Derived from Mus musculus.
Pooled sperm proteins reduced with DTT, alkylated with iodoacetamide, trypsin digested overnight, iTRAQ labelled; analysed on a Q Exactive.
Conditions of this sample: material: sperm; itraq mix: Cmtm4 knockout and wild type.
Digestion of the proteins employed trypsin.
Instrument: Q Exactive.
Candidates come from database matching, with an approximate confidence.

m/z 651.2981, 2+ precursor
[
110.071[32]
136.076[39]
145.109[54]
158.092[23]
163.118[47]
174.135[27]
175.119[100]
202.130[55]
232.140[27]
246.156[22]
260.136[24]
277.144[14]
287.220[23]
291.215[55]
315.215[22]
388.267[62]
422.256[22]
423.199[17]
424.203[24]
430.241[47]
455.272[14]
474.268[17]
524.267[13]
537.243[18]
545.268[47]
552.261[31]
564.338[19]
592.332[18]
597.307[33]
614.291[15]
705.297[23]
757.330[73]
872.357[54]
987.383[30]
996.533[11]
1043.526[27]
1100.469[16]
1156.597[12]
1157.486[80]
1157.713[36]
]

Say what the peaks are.
136.08 Y immonium | 145.11 cleaved tag | 158.09 y1-NH3 | 174.14 a1 | 175.12 y1 | 202.13 b1 | 246.16 y2 | 287.22 a2 | 315.22 b2 | 430.24 b3 | 545.27 b4 | 705.30 b5 | 757.33 y6 | 872.36 y7 | 987.38 y8 | 1100.47 y9

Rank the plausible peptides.
[iTRAQ4plex]-GIDDC[Carbamidomethyl]YTSAR - firm

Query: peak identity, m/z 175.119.
mz=175.119; ion=y1; description=the last residue (R), charge 1+

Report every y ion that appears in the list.
y1, y2, y6, y7, y8 and y9.